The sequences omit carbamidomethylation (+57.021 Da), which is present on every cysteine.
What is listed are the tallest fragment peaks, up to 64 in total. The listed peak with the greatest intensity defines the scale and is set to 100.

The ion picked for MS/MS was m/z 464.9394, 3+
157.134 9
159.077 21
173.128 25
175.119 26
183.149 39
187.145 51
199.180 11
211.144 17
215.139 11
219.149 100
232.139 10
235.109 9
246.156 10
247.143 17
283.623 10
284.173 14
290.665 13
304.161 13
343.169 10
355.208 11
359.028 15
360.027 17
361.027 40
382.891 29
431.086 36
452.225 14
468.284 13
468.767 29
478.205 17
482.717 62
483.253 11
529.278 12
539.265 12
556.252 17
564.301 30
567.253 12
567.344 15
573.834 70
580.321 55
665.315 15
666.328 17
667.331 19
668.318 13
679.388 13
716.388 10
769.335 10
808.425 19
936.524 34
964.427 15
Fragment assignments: 219.149 -> a2 | 247.143 -> b2 | 284.173 -> y2 | 290.665 -> y5^2 | 355.208 -> y3 | 382.891 -> y10^3 | 468.284 -> internal-PLKE | 468.767 -> y8^2 | 573.834 -> y10^2 | 580.321 -> y5 | 679.388 -> y6 | 808.425 -> y7 | 936.524 -> y8
Putative peptide: VFPLKEVPQAHK
Posterior probability: 99%
PTMs: none | Molecular formula: C66H105N17O16 | Theoretical neutral mass: 1391.7925 Da | Share of listed intensity explained: 38% | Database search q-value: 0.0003 | Protein: Alcohol dehydrogenase (adh1, O67374) | Protein positions: 316-327 | Order not shown by the fragments: V1-F2, P3-L4, P8-Q9, H11-K12

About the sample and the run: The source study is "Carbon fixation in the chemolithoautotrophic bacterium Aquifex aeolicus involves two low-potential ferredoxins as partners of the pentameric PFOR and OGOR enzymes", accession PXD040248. Sample species: Aquifex aeolicus. The sample: strain: VF5; material: cells; medium: SME mineral medium with H2/CO2 and thiosulfate; time: late exponential phase; extract: soluble fraction. enzyme=trypsin. MS/MS on Q Exactive, fragmentation by HCD.